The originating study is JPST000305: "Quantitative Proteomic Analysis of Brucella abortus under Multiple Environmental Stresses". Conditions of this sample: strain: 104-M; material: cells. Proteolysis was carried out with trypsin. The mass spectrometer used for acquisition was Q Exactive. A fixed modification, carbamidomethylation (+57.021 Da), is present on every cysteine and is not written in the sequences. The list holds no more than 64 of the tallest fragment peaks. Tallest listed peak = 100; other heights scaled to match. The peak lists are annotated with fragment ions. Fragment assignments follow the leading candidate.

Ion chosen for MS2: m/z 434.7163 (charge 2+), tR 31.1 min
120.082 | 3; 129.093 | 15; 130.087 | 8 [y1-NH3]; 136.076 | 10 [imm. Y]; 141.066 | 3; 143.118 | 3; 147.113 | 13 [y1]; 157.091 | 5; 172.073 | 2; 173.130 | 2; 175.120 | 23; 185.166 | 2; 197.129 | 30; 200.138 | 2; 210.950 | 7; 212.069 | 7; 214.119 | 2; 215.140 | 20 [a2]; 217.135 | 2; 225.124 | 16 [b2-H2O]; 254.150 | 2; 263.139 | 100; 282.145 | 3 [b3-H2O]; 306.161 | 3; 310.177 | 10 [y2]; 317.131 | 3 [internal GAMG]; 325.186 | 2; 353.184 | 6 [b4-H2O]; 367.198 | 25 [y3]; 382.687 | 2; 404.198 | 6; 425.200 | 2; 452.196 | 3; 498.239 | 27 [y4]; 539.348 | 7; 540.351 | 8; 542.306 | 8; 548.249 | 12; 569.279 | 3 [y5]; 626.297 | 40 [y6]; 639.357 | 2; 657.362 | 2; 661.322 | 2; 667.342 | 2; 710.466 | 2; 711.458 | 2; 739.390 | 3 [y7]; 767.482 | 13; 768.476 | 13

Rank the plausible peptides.
1) ELGAMGYK (0.99)

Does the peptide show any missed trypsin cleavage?
Zero missed sites.